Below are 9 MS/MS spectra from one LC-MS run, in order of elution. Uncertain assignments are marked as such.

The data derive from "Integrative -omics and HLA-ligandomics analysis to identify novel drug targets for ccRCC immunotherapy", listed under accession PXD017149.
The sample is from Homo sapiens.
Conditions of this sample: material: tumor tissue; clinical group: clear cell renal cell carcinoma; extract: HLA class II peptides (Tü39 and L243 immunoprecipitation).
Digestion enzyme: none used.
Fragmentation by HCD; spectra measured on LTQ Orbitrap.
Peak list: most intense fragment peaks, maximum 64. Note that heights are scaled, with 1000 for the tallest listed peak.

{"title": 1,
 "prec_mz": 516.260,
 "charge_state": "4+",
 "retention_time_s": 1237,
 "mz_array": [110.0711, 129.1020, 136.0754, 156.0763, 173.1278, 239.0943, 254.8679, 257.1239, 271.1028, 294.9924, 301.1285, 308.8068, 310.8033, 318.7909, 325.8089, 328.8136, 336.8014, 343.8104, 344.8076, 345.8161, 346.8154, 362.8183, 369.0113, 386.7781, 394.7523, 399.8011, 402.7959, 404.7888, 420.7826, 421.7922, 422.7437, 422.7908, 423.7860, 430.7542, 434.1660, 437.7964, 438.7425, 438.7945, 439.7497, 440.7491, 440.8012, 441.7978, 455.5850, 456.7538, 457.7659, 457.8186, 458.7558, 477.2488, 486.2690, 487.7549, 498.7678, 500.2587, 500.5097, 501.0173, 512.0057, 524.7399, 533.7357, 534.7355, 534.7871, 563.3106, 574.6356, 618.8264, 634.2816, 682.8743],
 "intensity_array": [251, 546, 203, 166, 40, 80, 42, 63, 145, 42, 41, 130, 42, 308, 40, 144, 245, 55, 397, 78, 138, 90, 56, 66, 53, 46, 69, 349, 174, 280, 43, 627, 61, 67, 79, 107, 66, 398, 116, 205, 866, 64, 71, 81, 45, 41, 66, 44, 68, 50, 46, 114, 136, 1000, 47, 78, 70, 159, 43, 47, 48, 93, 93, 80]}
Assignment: IRSEYKRM[+15.9949]YGKSLYHD
How sure: 0.90
Lower-ranked matches: none in contention
Protein: Annexin A11 (ANXA11, P50995)
Position in protein: 469-484
Organism: Homo sapiens
Stretches of unproven order: I1-E4, Y5-K11, S12-L13, H15-D16
Fragment ions: 110.07 (immonium H), 136.08 (immonium Y), 271.10 (y2), 434.17 (y3), 458.76 (b7-NH3++), 486.27 (b4), 500.26 (precursor-CH4SO++++), 500.51 (precursor-CH4SO++++ iso1), 512.01 (precursor-NH3++++), 634.28 (y5)

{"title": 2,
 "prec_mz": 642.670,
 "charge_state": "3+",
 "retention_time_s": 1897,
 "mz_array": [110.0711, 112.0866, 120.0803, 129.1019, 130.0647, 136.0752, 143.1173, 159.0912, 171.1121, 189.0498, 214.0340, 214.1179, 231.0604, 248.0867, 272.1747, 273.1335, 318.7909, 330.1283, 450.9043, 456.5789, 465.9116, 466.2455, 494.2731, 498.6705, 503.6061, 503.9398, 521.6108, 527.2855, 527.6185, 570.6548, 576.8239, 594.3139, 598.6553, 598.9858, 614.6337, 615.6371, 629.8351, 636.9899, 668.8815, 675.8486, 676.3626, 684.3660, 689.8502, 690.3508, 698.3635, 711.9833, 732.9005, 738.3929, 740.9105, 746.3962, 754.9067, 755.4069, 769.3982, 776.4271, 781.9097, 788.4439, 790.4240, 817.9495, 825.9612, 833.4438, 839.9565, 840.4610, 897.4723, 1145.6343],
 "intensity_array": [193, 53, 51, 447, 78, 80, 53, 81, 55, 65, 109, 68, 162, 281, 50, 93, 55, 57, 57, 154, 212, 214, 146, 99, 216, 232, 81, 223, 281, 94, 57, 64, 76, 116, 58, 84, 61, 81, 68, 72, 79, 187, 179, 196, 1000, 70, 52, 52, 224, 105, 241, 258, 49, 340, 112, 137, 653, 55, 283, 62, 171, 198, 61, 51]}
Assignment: NEKGLFRRGEAHLAVND
How sure: 0.90
Lower-ranked matches: none in contention
Protein: Peptidyl-prolyl cis-trans isomerase FKBP4 (FKBP4, Q02790)
Position in protein: 352-368
Organism: Homo sapiens
Stretches of unproven order: N1-E10, N16-D17
Fragment ions: 110.07 (immonium H), 112.09 (immonium R-NH3), 120.08 (immonium F), 231.06 (y2-NH3), 248.09 (y2), 330.13 (y3-NH3), 594.31 (b10++), 629.84 (b11++), 636.99 (precursor-NH3+++), 689.85 (b12-NH3++), 690.35 (b12-NH3++ iso1), 698.36 (b12++), 746.40 (b13-NH3++), 754.91 (b13++), 755.41 (b13++ iso1), 769.40 (y14-NH3++), 781.91 (b14-NH3++), 790.42 (b14++), 833.44 (y15-NH3++), 839.96 (b15++), 840.46 (b15++ iso1), 897.47 (y16-H2O++)

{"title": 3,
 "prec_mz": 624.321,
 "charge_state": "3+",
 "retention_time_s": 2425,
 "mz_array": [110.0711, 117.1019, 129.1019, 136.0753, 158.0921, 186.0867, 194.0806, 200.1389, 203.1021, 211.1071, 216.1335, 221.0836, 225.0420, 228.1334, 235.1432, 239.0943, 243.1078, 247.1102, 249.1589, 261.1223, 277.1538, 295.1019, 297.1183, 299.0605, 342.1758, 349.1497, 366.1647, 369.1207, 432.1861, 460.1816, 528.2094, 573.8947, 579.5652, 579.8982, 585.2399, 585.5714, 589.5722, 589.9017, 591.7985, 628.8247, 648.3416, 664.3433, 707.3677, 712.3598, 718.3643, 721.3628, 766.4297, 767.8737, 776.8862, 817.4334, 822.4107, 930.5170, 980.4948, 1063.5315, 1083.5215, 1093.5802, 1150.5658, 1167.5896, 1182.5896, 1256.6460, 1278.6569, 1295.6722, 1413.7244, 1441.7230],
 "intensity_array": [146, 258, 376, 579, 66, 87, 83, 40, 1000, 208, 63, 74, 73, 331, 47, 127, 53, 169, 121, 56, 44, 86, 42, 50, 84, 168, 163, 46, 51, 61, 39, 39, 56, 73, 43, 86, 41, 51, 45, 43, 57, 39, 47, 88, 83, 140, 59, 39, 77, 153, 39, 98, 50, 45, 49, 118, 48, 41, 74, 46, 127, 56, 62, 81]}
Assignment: VQNAYIVSRQMSKYPS
How sure: 0.90
Lower-ranked matches: none in contention
Protein: Complement factor H (CFH, P08603)
Position in protein: 1054-1069
Organism: Homo sapiens
Stretches of unproven order: V1-Q2, A4-Y5, S8-K13, P15-S16
Fragment ions: 136.08 (immonium Y), 158.09 (internal NA-CO), 186.09 (internal NA), 200.14 (a2), 203.10 (y2), 211.11 (b2-NH3), 216.13 (internal SK), 228.13 (b2), 243.11 (internal QN), 249.16 (internal YI-CO), 261.12 (internal YP), 277.15 (internal YI), 342.18 (b3), 349.15 (internal NAY), 366.16 (y3), 591.80 (y10++), 648.34 (y11++), 721.36 (y12-NH3++), 822.41 (y14++), 1083.52 (y9), 1182.59 (y10), 1278.66 (y11-NH3), 1295.67 (y11)

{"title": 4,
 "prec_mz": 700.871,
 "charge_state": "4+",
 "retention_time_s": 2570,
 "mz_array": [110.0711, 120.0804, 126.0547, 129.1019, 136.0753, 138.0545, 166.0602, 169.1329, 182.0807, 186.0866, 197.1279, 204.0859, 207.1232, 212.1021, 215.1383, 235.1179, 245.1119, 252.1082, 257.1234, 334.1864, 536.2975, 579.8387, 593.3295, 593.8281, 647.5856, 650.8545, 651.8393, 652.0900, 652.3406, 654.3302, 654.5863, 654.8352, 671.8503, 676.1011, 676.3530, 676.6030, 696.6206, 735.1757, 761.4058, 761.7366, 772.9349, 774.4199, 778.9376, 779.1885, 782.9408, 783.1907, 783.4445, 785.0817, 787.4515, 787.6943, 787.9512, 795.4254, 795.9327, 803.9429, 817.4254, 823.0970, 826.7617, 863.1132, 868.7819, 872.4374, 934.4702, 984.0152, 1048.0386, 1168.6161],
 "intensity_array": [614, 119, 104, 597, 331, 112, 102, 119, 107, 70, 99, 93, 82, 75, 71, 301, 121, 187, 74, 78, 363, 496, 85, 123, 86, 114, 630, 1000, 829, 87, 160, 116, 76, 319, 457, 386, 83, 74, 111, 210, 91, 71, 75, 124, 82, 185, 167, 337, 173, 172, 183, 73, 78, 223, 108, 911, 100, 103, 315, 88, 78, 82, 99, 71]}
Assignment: VPHNAAVQVYDYREKRARVVFGPE
How sure: 0.90
Lower-ranked matches: none in contention
Protein: Major vault protein (MVP, Q14764)
Position in protein: 462-485
Organism: Homo sapiens
Stretches of unproven order: A6-Q8, V9-D11, Y12-E14, K15-G22, P23-E24
Fragment ions: 110.07 (immonium H), 120.08 (immonium F), 136.08 (immonium Y), 169.13 (a2), 197.13 (b2), 245.11 (y2), 257.12 (internal NAA), 334.19 (b3), 536.30 (y13+++), 579.84 (y10++), 651.84 (y22++++), 652.09 (y22++++ iso1), 652.34 (y22++++ iso2), 676.10 (y23++++), 676.35 (y23++++ iso1), 676.60 (y23++++ iso2), 761.41 (y19+++), 761.74 (y19+++ iso1), 785.08 (y20+++), 795.43 (y13-NH3++), 795.93 (y13-NH3++ iso1), 803.94 (y13++), 817.43 (b8), 823.10 (y21+++), 868.78 (y22+++), 934.47 (y15-NH3++), 984.02 (y16-NH3++), 1048.04 (y17-NH3++), 1168.62 (y20-NH3++)

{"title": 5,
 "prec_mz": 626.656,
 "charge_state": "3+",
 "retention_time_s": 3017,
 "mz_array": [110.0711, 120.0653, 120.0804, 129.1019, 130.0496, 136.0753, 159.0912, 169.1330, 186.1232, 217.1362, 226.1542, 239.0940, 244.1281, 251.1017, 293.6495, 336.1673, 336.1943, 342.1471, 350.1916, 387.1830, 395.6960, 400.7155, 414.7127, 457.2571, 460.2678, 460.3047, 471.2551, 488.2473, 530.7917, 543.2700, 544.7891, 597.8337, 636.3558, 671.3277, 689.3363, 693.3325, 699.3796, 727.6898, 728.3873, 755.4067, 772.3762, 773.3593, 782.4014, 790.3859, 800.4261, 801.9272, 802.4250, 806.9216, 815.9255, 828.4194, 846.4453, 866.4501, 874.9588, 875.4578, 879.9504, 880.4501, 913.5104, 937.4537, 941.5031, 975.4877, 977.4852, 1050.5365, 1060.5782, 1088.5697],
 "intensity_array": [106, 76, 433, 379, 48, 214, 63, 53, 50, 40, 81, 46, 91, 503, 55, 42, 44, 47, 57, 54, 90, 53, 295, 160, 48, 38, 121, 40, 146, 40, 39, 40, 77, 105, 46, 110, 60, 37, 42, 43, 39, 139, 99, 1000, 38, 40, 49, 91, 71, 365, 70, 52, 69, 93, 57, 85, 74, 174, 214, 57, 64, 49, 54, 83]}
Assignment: [+42.0106]-SGKDRIEIFPSRMAQT
How sure: 0.99
Lower-ranked matches: none in contention
Protein: V-type proton ATPase subunit D (ATP6V1D, Q9Y5K8)
Position in protein: 2-17
Organism: Homo sapiens
Stretches of unproven order: D4-R5, S11-A14
Fragment ions: 120.07 (y1), 120.08 (immonium F), 130.05 (b1), 186.12 (internal GK), 244.13 (internal KD), 293.65 (b5++), 350.19 (b6++), 387.18 (y7-NH3++), 395.70 (y7++), 414.71 (b7++), 471.26 (b8++), 543.27 (internal PSRMA), 544.79 (b9++), 671.33 (internal PSRMAQ), 693.33 (y6), 699.38 (b6), 772.38 (y7-H2O), 773.36 (y7-NH3), 782.40 (y13++), 790.39 (y7), 800.43 (a7), 806.92 (b14-H2O++), 815.93 (b14++), 828.42 (b7), 846.45 (y14++), 866.45 (y15-NH3++), 874.96 (y15++), 875.46 (y15++ iso1), 879.95 (b15++), 880.45 (b15++ iso1), 913.51 (a8), 937.45 (y8), 941.50 (b8), 1050.54 (y9), 1060.58 (a9), 1088.57 (b9)

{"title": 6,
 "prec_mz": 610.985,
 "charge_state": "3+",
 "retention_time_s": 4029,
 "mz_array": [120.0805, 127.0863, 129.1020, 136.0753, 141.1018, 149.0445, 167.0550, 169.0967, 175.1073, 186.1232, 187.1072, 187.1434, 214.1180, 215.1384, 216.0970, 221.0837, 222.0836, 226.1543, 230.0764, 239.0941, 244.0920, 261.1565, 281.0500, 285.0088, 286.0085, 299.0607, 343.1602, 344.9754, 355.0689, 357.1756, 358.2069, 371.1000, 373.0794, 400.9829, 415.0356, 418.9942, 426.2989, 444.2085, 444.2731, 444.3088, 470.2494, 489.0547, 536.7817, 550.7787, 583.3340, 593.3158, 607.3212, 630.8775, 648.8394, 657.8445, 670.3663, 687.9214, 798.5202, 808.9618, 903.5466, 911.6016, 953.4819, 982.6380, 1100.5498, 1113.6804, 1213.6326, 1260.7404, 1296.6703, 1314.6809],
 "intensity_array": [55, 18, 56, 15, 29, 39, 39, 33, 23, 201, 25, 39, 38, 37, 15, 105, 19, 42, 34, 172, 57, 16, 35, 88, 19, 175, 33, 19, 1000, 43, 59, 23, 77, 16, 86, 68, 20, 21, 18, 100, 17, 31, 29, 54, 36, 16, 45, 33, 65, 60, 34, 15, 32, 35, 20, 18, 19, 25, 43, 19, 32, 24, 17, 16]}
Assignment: GKFHISPEGFLTINDVG
How sure: 0.99
Lower-ranked matches: none in contention
Protein: Peroxidasin homolog (PXDN, Q92626)
Position in protein: 569-585
Organism: Homo sapiens
Stretches of unproven order: G1-K2, F3-H4, P7-G9, I13-D15, V16-G17
Fragment ions: 120.08 (immonium F), 169.10 (b2-NH3), 175.11 (y2), 186.12 (b2), 343.16 (internal IND), 444.21 (internal TIND), 470.25 (b4), 550.78 (b10++), 583.33 (b5), 607.32 (b11++), 648.84 (b12-H2O++), 657.84 (b12++), 670.37 (b6), 953.48 (b9), 1100.55 (b10), 1213.63 (b11), 1296.67 (b12-H2O), 1314.68 (b12)

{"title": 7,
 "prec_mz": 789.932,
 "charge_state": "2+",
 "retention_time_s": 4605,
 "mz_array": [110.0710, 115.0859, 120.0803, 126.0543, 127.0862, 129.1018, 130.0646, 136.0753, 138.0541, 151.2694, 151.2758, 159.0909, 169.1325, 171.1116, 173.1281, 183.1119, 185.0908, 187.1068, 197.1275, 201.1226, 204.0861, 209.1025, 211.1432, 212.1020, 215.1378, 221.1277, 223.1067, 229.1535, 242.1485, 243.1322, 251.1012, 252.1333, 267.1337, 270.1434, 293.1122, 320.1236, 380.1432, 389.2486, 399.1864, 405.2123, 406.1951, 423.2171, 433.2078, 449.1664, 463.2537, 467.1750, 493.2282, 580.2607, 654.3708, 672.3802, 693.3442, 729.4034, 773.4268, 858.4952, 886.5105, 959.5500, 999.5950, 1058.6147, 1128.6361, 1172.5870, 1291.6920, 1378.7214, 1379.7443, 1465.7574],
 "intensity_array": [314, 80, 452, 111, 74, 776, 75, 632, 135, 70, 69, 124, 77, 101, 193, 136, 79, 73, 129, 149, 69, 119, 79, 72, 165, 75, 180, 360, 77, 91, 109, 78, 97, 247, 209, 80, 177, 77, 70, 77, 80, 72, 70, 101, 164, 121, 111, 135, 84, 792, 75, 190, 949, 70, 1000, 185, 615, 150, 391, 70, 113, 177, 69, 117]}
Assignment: LSSYEIITPWRLT
How sure: 0.99
Lower-ranked matches: none in contention
Protein: Disintegrin and metalloproteinase domain-containing protein 9 (ADAM9, Q13443)
Position in protein: 40-52
Organism: Homo sapiens
Stretches of unproven order: P9-W10, R11-T13
Fragment ions: 136.08 (immonium Y), 159.09 (immonium W), 173.13 (a2), 183.11 (b2-H2O), 201.12 (b2), 215.14 (y2-H2O), 223.11 (internal SY-CO), 243.13 (internal EI), 251.10 (internal SY), 270.14 (b3-H2O), 293.11 (internal YE), 380.14 (internal SYE), 389.25 (y3), 406.20 (internal YEI), 433.21 (b4-H2O), 467.18 (internal SSYE), 493.23 (internal SYEI), 580.26 (b5), 654.37 (y5-H2O), 672.38 (y5), 693.34 (b6), 773.43 (y6), 886.51 (y7), 999.60 (y8), 1128.64 (y9), 1172.59 (b10-H2O), 1291.69 (y10), 1378.72 (y11), 1465.76 (y12)

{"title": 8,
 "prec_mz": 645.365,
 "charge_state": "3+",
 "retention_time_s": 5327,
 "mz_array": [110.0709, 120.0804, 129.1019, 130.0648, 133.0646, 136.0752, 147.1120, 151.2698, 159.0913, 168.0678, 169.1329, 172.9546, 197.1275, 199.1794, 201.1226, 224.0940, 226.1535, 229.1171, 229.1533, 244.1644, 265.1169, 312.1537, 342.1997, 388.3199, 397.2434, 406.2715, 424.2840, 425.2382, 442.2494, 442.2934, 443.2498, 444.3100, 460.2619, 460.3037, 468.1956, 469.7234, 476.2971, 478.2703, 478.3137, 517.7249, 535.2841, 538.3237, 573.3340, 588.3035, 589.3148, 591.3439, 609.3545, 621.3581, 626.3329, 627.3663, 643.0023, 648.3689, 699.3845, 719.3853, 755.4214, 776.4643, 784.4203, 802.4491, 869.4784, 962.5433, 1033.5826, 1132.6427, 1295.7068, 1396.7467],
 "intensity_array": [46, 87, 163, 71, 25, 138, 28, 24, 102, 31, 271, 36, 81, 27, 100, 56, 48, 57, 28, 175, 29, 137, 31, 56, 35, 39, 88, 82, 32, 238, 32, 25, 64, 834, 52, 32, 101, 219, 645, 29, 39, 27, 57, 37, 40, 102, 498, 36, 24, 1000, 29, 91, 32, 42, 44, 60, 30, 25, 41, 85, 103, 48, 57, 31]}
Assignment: PVDILTYVAWKISGFPK
How sure: 0.70
Lower-ranked matches: PVDILTYVAWKLSGFPK (prob. 0.30)
I/L variants: identical fragment masses.
Fragment ions under the best match: 120.08 (immonium F), 129.10 (y1-H2O), 136.08 (immonium Y), 147.11 (y1), 159.09 (immonium W), 169.13 (a2), 197.13 (b2), 226.15 (y2-H2O), 244.16 (y2), 312.15 (b3), 342.20 (internal DIL), 397.24 (a4), 425.24 (b4), 443.25 (internal DILT), 535.28 (y5), 538.32 (b5), 621.36 (b6-H2O), 648.37 (y6), 755.42 (y13++), 776.46 (y7), 784.42 (b7-H2O), 869.48 (y15++), 962.54 (y8), 1033.58 (y9), 1132.64 (y10), 1295.71 (y11), 1396.75 (y12)

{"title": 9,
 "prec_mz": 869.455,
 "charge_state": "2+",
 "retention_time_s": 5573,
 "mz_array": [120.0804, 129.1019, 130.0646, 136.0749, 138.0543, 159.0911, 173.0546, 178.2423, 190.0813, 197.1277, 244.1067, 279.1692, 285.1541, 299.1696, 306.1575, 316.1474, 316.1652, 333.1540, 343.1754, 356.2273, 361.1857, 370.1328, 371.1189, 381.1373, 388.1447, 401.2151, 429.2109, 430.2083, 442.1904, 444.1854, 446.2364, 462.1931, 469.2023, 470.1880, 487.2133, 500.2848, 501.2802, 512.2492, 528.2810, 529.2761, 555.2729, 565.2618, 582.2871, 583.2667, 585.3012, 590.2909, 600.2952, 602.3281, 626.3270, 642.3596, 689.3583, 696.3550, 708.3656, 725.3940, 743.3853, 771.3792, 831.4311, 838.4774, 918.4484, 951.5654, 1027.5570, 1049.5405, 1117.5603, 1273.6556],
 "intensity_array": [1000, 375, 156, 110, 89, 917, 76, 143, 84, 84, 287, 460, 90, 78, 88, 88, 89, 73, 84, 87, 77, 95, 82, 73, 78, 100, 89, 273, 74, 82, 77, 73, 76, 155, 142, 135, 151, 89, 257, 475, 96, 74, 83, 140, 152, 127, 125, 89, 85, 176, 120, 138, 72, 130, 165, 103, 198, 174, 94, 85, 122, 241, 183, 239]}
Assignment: VKQGFEPPSFVGWFL
How sure: 0.90
Lower-ranked matches: none in contention
Stretches of unproven order: V1-Q3, G4-E6, P7-F10, V11-G12, F14-L15
Fragment ions: 120.08 (immonium F), 159.09 (immonium W), 279.17 (y2), 333.15 (internal QGF), 343.18 (internal VGW), 356.23 (b3), 429.21 (internal PPSF), 462.19 (internal QGFE), 528.28 (internal PPSFV), 585.30 (internal PPSFVG), 689.36 (b6), 1049.54 (y9), 1117.56 (b10), 1273.66 (b12)